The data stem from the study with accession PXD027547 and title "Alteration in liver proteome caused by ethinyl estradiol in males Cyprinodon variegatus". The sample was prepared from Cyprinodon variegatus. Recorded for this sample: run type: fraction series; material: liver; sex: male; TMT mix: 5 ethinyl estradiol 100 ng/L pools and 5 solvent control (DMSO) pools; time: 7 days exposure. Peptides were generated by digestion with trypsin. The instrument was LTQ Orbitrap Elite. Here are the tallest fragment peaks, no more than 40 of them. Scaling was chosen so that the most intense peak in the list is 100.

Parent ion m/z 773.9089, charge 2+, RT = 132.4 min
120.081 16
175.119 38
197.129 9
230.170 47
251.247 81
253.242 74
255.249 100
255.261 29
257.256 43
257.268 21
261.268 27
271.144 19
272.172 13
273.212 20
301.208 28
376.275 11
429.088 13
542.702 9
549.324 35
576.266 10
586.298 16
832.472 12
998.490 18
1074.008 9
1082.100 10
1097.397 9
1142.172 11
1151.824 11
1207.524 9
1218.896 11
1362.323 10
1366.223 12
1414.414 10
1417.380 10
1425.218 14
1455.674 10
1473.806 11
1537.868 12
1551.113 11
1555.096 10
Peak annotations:
175.119,y1
586.298,y4
998.490,y8
301.208,b1
549.324,b3
832.472,b6
273.212,a1
576.266,internal-PVSEY
120.081,F immonium
230.170,cleaved tag
Assignment: (+229.16)-ATFPVSEYFTR
Confidence: 0.99
Other possibilities: none
Calculated monoisotopic mass: 1545.8030 Da; Mass error: +0.1 ppm; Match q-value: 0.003; Protein: Microsomal triglyceride transfer protein (A0A3Q2CVG4); Protein positions: 836-846; Neutral mass: 1545.803 Da